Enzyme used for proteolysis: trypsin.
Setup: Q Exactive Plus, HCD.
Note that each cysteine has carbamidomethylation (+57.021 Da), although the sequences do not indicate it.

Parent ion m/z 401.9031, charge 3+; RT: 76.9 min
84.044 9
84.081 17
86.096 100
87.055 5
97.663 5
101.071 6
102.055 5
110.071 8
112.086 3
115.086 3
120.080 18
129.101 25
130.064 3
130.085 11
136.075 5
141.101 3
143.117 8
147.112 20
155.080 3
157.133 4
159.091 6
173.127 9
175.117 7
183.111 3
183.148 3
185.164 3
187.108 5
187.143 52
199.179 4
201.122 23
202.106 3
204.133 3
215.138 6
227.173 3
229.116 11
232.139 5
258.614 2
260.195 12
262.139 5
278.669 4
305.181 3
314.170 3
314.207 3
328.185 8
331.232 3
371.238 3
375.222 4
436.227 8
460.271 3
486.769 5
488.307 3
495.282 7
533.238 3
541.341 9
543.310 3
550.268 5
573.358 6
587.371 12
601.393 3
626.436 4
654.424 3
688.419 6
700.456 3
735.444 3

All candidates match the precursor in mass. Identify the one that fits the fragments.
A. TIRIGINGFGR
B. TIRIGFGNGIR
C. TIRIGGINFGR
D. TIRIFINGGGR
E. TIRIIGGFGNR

Final answer: A, TIRIGINGFGR. Matched b and y ions stand at 9 for A, 6 for B, 6 for C, 5 for D and 6 for E.

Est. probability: 0.99
Peaks accounted for:
86.10: imm(L/I)
87.06: imm(N)
112.09: imm(R-NH3)
120.08: imm(F)
175.12: y1
187.14: a2
215.14: b2
232.14: y2
371.24: b3
436.23: y4
486.77: y9-NH3++
495.28: y9++
533.24: y5-NH3
541.34: b5
543.31: y10-NH3++
550.27: y5
654.42: b6